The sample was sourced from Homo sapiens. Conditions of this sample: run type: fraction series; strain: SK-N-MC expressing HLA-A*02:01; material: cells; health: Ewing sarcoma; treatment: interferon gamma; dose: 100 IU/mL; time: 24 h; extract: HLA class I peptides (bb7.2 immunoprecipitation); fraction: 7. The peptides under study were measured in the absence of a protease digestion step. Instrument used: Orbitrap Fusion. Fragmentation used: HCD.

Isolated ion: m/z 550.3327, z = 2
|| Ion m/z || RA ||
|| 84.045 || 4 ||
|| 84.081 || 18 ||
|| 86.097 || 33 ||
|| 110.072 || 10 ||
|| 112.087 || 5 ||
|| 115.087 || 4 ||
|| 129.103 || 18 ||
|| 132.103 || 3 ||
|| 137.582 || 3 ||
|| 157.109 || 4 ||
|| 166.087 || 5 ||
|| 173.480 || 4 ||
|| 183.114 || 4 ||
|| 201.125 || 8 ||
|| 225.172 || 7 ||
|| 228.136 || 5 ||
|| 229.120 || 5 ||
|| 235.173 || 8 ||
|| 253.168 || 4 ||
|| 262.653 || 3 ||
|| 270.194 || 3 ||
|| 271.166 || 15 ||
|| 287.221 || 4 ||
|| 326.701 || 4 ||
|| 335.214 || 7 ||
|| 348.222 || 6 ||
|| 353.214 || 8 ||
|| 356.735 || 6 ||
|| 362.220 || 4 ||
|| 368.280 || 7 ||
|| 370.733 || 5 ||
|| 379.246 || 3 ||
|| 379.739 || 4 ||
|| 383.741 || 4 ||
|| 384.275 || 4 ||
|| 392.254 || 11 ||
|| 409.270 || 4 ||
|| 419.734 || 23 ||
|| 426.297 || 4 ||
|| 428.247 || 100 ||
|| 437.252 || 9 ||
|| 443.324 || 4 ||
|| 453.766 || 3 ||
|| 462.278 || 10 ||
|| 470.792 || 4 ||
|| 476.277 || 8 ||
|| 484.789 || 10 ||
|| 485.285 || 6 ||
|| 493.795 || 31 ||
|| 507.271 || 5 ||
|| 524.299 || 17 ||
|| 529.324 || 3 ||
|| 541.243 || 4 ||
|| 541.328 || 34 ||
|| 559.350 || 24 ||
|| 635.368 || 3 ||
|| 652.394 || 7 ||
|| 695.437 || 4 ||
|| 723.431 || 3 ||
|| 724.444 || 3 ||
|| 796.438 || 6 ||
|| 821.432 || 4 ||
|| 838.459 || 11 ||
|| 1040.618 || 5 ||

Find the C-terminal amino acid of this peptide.
That is leucine or isoleucine (L/I).

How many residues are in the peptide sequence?
It contains 9 residues.

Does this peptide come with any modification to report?
Nope.

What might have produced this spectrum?
RLRDKADLL
Certainty: 99%
Not ruled out: none found

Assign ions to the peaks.
84.081: imm K-NH3; 86.097: imm L/I; 112.087: imm R-NH3; 132.103: y1; 201.125: internal-DL-CO; 229.120: internal-DL; 253.168: b2-NH3; 262.653: b4-NH3²⁺; 270.194: b2; 271.166: b4²⁺; 326.701: b5-NH3²⁺; 335.214: b5²⁺; 362.220: b6-NH3²⁺; 370.733: b6²⁺; 409.270: b3-NH3; 419.734: b7-NH3²⁺; 426.297: b3; 428.247: b7²⁺; 476.277: b8-NH3²⁺; 484.789: b8²⁺; 524.299: b4-NH3; 541.328: b4; 559.350: y5; 652.394: b5-NH3; 723.431: b6-NH3; 838.459: b7-NH3

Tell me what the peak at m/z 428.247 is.
m/z 428.247: b7²⁺, the first 7 residues (RLRDKAD), charge 2+.

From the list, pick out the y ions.
y1 and y5.

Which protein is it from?
CBY1-interacting BAR domain-containing protein 1 (CIBAR1, A1XBS5), residues 43 to 51.

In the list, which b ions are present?
b2, b3, b4, b5, b6, b7 and b8.